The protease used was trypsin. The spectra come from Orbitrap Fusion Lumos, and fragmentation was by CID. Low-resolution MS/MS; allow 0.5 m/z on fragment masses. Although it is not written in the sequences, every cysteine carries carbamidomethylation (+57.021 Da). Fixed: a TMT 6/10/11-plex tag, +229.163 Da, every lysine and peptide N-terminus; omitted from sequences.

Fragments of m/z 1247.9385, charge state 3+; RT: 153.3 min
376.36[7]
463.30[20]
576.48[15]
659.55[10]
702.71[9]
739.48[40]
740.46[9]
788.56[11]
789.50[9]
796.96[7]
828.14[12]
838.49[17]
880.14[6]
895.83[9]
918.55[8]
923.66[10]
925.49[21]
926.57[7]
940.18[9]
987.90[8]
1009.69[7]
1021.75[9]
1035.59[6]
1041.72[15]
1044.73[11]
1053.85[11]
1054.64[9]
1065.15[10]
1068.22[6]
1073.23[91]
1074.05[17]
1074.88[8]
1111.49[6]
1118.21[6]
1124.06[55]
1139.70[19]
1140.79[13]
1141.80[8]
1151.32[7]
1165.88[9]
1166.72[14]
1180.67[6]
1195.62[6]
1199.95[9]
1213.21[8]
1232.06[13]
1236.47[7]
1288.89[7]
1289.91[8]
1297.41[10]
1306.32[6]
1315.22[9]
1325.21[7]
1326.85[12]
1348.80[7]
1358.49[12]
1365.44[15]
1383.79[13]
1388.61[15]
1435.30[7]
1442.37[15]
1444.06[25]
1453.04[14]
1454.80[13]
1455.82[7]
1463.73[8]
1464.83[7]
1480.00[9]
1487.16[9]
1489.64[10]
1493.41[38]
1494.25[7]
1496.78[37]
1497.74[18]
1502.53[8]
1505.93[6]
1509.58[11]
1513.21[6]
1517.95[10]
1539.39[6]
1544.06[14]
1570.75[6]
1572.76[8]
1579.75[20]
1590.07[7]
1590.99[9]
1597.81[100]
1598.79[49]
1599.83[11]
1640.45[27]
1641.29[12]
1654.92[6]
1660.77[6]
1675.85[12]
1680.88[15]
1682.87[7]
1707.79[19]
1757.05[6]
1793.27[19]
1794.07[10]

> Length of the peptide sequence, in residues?
Its length is 28 residues.

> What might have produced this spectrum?
- AMFESQSEDELTPFDMSIQCIQSVYISK [0.99]

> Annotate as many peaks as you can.
376.36 y1
463.30 y2
576.48 y3
739.48 y4
740.46 y4 iso1
828.14 y12^2
838.49 y5
923.66 b6
925.49 y6
926.57 y6 iso1
1044.73 b16^2
1053.85 y7
1073.23 y16^2
1124.06 y17^2
1139.70 b8
1140.79 b8 iso1
1166.72 y8
1288.89 b20^2
1326.85 y9
1383.79 b10
1453.04 b23^2
1454.80 y10
1455.82 y10 iso1
1493.41 b24-H2O^2
1496.78 b11
1497.74 b11 iso1
1502.53 b24^2
1517.95 y24^2
1579.75 b12-H2O
1597.81 b12
1598.79 b12 iso1
1640.45 b26^2
1654.92 y12

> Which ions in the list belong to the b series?
b6, b8, b10, b11, b12, b16, b20, b23, b24 and b26.